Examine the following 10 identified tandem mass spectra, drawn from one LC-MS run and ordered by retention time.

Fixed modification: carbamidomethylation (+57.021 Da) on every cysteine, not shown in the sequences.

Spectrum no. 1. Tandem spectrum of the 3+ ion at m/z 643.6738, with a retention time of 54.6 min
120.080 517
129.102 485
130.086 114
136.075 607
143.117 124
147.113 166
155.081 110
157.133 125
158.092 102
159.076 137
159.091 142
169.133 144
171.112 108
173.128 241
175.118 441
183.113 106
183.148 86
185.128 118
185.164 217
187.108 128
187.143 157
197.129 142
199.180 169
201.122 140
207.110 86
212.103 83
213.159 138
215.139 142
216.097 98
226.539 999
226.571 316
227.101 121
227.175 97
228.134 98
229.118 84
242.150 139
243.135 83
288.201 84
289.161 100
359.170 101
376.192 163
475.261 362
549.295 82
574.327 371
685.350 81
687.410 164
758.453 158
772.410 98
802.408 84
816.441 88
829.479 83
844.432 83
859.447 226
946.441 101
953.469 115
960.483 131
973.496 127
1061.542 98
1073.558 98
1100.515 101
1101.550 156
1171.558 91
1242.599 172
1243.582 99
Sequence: ESTGRPELTEAAIVVSGGR
Assignment confidence: 90%
Mods: none
Precursor error: +1.7 ppm
Precursor neutral mass: 1928.000 Da
Order not fixed by the main ion series: E1-E10
Interpreted peaks: 175.118 [y1+] | 289.161 [y3+] | 376.192 [y4+] | 475.261 [y5+] | 574.327 [y6+] | 687.410 [y7+] | 758.453 [y8+] | 829.479 [y9+] | 1100.515 [b10+] | 1171.558 [b11+] | 1242.599 [b12+] | 158.092 [y1-NH3+] | 359.170 [y4-NH3+] | 953.469 [b9-H2O+]

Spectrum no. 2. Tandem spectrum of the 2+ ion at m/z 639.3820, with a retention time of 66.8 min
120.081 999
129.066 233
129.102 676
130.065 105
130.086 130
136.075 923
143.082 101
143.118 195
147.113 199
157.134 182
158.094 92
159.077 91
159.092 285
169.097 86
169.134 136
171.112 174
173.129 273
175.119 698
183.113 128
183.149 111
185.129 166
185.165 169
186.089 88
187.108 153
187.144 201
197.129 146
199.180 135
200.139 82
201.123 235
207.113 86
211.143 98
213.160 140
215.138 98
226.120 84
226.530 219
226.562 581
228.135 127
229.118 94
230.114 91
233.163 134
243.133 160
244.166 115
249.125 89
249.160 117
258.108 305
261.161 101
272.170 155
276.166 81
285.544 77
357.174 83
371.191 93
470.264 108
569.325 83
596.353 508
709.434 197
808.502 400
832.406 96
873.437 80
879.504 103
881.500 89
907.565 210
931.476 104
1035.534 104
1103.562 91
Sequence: GAEIVVIPAGVPR
Assignment confidence: 99%
Mods: none
Precursor error: -0.7 ppm
Precursor neutral mass: 1276.749 Da
Order not fixed by the main ion series: G1-A2, P8-V11
Interpreted peaks: 175.119 [y1+] | 272.170 [y2+] | 596.353 [y6+] | 709.434 [y7+] | 808.502 [y8+] | 907.565 [y9+] | 129.066 [b2+] | 258.108 [b3+] | 371.191 [b4+] | 470.264 [b5+] | 569.325 [b6+] | 158.094 [y1-NH3+] | 230.114 [a3+] | 226.120 [internal-PAG] | 228.135 [internal-AGV]

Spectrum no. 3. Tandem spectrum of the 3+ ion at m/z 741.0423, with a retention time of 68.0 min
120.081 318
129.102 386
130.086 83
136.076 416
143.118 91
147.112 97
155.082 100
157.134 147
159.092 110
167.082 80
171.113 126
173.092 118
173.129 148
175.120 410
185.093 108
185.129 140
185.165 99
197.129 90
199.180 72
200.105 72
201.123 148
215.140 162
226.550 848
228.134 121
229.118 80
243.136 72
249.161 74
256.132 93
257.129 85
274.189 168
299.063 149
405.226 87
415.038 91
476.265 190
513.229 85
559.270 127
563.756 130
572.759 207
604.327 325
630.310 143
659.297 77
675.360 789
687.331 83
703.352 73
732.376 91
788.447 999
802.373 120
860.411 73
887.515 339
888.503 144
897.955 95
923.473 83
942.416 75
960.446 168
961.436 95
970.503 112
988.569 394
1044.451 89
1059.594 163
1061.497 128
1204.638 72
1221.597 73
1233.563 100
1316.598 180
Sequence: KTDDVAGDGTTTATVLAQAMVR
Assignment confidence: 99%
Mods: none
Precursor error: -0.2 ppm
Precursor neutral mass: 2220.105 Da
Order not fixed by the main ion series: K1-D3, D4-V5, D8-T12
Interpreted peaks: 175.120 [y1+] | 274.189 [y2+] | 405.226 [y3+] | 476.265 [y4+] | 604.327 [y5+] | 675.360 [y6+] | 788.447 [y7+] | 887.515 [y8+] | 988.569 [y9+] | 1059.594 [y10+] | 173.092 [b3++] | 559.270 [b5+] | 630.310 [b6+] | 687.331 [b7+] | 1233.563 [b13+] | 942.416 [b10-H2O+] | 1044.451 [b11-NH3+] | 572.759 [b12-H2O++] | 1316.598 [b14-H2O+] | 659.297 [b14-NH3++] | 143.118 [internal-VA-CO] | 157.134 [internal-LA-CO] | 171.113 [internal-VA] | 173.129 [internal-TV-CO] | 185.129 [internal-LA] | 200.105 [internal-AQ] | 201.123 [internal-TV] | 228.134 [internal-VAG]

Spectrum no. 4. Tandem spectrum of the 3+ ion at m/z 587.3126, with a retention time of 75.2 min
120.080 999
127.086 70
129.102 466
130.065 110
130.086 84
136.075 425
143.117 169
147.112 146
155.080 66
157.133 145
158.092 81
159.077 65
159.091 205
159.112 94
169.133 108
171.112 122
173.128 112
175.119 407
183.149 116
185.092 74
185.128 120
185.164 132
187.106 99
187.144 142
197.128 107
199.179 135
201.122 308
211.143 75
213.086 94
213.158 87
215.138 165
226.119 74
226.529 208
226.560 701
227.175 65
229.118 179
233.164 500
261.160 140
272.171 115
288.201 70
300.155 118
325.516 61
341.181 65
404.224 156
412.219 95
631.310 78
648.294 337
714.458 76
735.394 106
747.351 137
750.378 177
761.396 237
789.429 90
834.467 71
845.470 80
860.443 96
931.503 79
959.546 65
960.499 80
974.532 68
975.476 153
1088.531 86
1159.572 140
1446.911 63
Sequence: FLPDKAIDLVDEAASR
Assignment confidence: 99%
Mods: none
Precursor error: +0.4 ppm
Precursor neutral mass: 1758.916 Da
Order not fixed by the main ion series: F1-L2, P3-K5, A6-I7, D11-E12, A13-S15
Interpreted peaks: 175.119 [y1+] | 404.224 [y4+] | 648.294 [y6+] | 747.351 [y7+] | 860.443 [y8+] | 975.476 [y9+] | 1159.572 [y11+] | 750.378 [y14++] | 261.160 [b2+] | 158.092 [y1-NH3+] | 233.164 [a2+] | 300.155 [internal-AID] | 341.181 [internal-PDK] | 412.219 [internal-PDKA] | 120.080 [F immonium]

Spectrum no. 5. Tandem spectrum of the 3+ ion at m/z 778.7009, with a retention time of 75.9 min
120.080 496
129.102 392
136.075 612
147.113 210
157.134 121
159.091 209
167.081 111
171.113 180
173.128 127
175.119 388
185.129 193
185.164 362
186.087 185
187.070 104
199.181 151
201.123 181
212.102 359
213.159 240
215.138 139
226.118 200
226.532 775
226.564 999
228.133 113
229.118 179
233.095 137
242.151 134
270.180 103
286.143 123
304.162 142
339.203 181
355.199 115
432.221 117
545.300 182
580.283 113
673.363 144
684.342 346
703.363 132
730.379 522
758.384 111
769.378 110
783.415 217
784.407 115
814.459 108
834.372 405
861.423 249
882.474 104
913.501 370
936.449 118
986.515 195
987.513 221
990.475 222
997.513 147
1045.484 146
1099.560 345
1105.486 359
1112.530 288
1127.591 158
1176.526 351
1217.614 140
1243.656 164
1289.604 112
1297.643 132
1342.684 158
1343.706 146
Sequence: MPSAVGYQPNLADEMGQLQER
Assignment confidence: 99%
Mods: none
Precursor error: +1.2 ppm
Precursor neutral mass: 2333.081 Da
Order not fixed by the main ion series: M1-Q8, P9-N10
Interpreted peaks: 175.119 [y1+] | 304.162 [y2+] | 432.221 [y3+] | 545.300 [y4+] | 673.363 [y5+] | 730.379 [y6+] | 861.423 [y7+] | 990.475 [y8+] | 1105.486 [y9+] | 1176.526 [y10+] | 1289.604 [y11+] | 834.372 [b8+] | 1045.484 [b10+] | 228.133 [internal-AVG] | 355.199 [internal-PSAV] | 136.075 [Y immonium]

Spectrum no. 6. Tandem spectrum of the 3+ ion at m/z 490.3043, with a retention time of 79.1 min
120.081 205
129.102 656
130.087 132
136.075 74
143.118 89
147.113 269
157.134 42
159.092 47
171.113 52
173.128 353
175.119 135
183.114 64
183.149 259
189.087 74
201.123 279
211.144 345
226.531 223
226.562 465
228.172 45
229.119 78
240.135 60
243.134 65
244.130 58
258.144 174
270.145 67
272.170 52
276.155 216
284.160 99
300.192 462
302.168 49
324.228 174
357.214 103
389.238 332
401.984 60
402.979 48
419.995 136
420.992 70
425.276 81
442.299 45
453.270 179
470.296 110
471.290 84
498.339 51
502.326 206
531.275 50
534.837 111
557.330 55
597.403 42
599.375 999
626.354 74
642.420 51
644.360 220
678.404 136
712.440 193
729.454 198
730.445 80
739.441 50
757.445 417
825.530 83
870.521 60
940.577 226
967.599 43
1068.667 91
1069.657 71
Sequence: ISTVKDLLPLLEK
Assignment confidence: 99%
Mods: none
Precursor error: -0.1 ppm
Precursor neutral mass: 1467.891 Da
Order not fixed by the main ion series: none
Interpreted peaks: 147.113 [y1+] | 276.155 [y2+] | 389.238 [y3+] | 502.326 [y4+] | 599.375 [y5+] | 300.192 [y5++] | 825.530 [y7+] | 940.577 [y8+] | 1068.667 [y9+] | 534.837 [y9++] | 678.404 [y12++] | 201.123 [b2+] | 302.168 [b3+] | 644.360 [b6+] | 757.445 [b7+] | 870.521 [b8+] | 129.102 [y1-H2O+] | 130.087 [y1-NH3+] | 258.144 [y2-H2O+] | 183.114 [b2-H2O+] | 284.160 [b3-H2O+] | 626.354 [b6-H2O+] | 739.441 [b7-H2O+] | 173.128 [a2+] | 729.454 [a7+] | 183.149 [internal-LP-CO] | 189.087 [internal-ST] | 211.144 [internal-LP] | 228.172 [internal-VK] | 229.119 [internal-DL] | 243.134 [internal-LE] | 244.130 [internal-KD] | 324.228 [internal-LLP] | 357.214 [internal-KDL] | 453.270 [internal-PLLE] | 470.296 [internal-KDLL]

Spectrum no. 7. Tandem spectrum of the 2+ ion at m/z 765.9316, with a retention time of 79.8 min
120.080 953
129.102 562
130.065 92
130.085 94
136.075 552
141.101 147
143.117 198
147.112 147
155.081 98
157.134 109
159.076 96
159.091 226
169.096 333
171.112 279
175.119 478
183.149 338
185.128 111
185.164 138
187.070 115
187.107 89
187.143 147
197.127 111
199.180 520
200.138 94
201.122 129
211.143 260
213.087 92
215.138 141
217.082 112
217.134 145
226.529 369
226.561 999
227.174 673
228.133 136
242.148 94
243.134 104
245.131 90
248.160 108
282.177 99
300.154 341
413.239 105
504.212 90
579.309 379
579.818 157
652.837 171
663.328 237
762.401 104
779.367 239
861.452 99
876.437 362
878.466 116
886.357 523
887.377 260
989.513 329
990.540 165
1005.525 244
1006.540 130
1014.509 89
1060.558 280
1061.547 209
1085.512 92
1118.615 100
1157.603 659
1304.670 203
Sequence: LLFPAINVNDSVTK
Assignment confidence: 99%
Mods: none
Precursor error: +2.2 ppm
Precursor neutral mass: 1529.849 Da
Order not fixed by the main ion series: N9-V12
Interpreted peaks: 147.112 [y1+] | 248.160 [y2+] | 663.328 [y6+] | 762.401 [y7+] | 876.437 [y8+] | 989.513 [y9+] | 1060.558 [y10+] | 1157.603 [y11+] | 579.309 [y11++] | 1304.670 [y12+] | 652.837 [y12++] | 227.174 [b2+] | 129.102 [y1-H2O+] | 130.085 [y1-NH3+] | 199.180 [a2+] | 282.177 [internal-PAI] | 120.080 [F immonium]

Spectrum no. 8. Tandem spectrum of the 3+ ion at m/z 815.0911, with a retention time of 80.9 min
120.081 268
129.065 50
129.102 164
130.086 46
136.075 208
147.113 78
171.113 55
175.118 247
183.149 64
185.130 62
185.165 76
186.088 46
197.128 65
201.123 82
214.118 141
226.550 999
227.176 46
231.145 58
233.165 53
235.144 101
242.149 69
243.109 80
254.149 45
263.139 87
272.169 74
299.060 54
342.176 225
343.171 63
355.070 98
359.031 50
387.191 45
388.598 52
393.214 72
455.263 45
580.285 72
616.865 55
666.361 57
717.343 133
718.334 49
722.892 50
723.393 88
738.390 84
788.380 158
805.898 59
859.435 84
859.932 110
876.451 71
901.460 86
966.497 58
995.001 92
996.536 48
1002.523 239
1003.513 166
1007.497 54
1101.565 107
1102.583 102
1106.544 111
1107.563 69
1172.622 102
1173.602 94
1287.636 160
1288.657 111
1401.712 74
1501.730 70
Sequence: VNQIGTLSETLDAVTLAHNAGYR
Assignment confidence: 99%
Mods: none
Precursor error: +0.5 ppm
Precursor neutral mass: 2442.251 Da
Order not fixed by the main ion series: V1-N2, T6-L7, S8-L11, N19-Y22
Interpreted peaks: 175.118 [y1+] | 580.285 [y5+] | 717.343 [y6+] | 788.380 [y7+] | 901.460 [y8+] | 1002.523 [y9+] | 1101.565 [y10+] | 1172.622 [y11+] | 1287.636 [y12+] | 859.435 [y16++] | 966.497 [y18++] | 995.001 [y19++] | 214.118 [b2+] | 342.176 [b3+] | 455.263 [b4+] | 243.109 [internal-NAG] | 136.075 [Y immonium] | 859.932 [y16++ iso1]

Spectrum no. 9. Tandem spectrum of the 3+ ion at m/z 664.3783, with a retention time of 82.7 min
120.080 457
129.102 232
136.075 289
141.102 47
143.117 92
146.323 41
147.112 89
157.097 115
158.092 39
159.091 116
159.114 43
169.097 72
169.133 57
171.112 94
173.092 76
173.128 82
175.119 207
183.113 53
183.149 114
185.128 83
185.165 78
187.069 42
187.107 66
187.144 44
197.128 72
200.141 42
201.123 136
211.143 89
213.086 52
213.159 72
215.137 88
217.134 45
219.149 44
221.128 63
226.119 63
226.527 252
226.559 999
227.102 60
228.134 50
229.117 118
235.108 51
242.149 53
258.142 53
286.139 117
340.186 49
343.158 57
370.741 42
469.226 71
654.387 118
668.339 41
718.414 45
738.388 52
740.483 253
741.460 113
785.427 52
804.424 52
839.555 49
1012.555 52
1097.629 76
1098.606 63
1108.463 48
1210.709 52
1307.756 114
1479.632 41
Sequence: GDLGVELPLEEVPLVQKR
Assignment confidence: 90%
Mods: none
Precursor error: +1.6 ppm
Precursor neutral mass: 1990.113 Da
Order not fixed by the main ion series: G1-L3, V5-L7, P13-K17
Interpreted peaks: 175.119 [y1+] | 740.483 [y6+] | 370.741 [y6++] | 839.555 [y7+] | 1097.629 [y9+] | 1210.709 [y10+] | 1307.756 [y11+] | 654.387 [y11++] | 286.139 [b3+] | 343.158 [b4+] | 158.092 [y1-NH3+] | 258.142 [a3+]

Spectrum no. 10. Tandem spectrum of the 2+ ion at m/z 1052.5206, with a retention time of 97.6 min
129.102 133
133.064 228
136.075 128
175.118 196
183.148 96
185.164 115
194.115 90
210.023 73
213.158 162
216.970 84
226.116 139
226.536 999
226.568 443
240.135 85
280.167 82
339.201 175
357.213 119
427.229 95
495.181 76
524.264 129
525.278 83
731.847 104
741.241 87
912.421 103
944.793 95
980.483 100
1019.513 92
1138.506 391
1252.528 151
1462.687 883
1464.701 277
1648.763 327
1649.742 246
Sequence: VLGSVGEPINPEAWMWYR
Assignment confidence: 90%
Mods: none
Precursor error: +0.9 ppm
Precursor neutral mass: 2103.027 Da
Order not fixed by the main ion series: V1-L2, G3-S4, G6-E7, P8-N10, P11-E12, A13-M15, W16-Y17
Interpreted peaks: 175.118 [y1+] | 524.264 [y3+] | 912.421 [y6+] | 1138.506 [y8+] | 1462.687 [y11+] | 731.847 [y11++] | 1648.763 [y13+] | 213.158 [b2+] | 357.213 [b4+] | 339.201 [b4-H2O+] | 185.164 [a2+] | 136.075 [Y immonium]

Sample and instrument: Experimental condition: material: tomb wall material. The proteins had been digested by trypsin. Note that the instrument was Orbitrap Exploris 480.